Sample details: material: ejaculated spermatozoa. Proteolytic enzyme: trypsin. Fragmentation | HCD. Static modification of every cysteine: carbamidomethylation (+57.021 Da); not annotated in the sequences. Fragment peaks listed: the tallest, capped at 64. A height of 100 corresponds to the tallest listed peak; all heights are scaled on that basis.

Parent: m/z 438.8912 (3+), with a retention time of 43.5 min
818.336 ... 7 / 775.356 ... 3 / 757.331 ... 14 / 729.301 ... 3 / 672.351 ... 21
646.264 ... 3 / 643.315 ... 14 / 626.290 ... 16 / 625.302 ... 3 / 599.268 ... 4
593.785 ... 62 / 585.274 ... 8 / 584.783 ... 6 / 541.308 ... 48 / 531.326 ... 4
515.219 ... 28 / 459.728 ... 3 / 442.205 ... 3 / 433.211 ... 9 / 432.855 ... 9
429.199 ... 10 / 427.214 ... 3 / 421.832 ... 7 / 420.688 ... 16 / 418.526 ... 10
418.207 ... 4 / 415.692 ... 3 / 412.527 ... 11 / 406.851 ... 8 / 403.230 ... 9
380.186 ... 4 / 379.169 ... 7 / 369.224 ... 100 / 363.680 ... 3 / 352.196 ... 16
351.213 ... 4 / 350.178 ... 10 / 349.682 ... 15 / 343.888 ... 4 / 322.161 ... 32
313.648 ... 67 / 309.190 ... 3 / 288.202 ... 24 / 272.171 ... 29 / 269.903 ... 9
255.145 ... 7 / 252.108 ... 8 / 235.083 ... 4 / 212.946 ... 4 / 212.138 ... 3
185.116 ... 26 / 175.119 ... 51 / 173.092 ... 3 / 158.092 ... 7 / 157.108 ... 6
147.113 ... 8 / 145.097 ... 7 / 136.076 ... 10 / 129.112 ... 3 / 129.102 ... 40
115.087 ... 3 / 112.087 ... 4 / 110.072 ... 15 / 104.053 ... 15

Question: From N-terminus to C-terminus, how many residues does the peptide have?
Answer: 11 residues.

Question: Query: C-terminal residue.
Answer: Residue: arginine (R).

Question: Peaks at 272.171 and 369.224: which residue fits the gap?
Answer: The residue mass of proline (P) is 97.053, which matches the gap of 97.053.

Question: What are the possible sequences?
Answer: KNREDMTAPPR
Confidence: 0.99
Other contenders: none in contention

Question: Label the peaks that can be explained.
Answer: 104.053: M immonium | 112.087: R-NH3 immonium | 129.112: R immonium | 145.097: int TA-CO | 157.108: y1-H2O | 158.092: y1-NH3 | 173.092: int TA | 175.119: y1 | 185.116: y3++ | 255.145: y2-NH3 | 272.171: y2 | 313.648: b5-NH3++ | 322.161: b5++ | 351.213: y3-H2O | 352.196: y3-NH3 | 369.224: y3 | 379.169: b6-NH3++ | 429.199: b7-H2O++ | 433.211: p-NH3+++ | 515.219: int NRED | 541.308: y5 | 584.783: y10-H2O++ | 585.274: y10-NH3++ | 593.785: y10++ | 625.302: b5-H2O | 626.290: b5-NH3 | 643.315: b5 | 672.351: y6 | 757.331: b6-NH3

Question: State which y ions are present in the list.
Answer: y1, y2, y3, y5, y6 and y10.

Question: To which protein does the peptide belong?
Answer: Dynein axonemal heavy chain 17 (DNAH17, Q9UFH2), residues 4359 to 4369.

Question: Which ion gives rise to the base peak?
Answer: The identity of the m/z 369.224 peak is y3: the last 3 residues (PPR), charge 1+.

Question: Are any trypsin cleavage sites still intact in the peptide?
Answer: The missed-cleavage count is 2, with no cut after K1 and R3.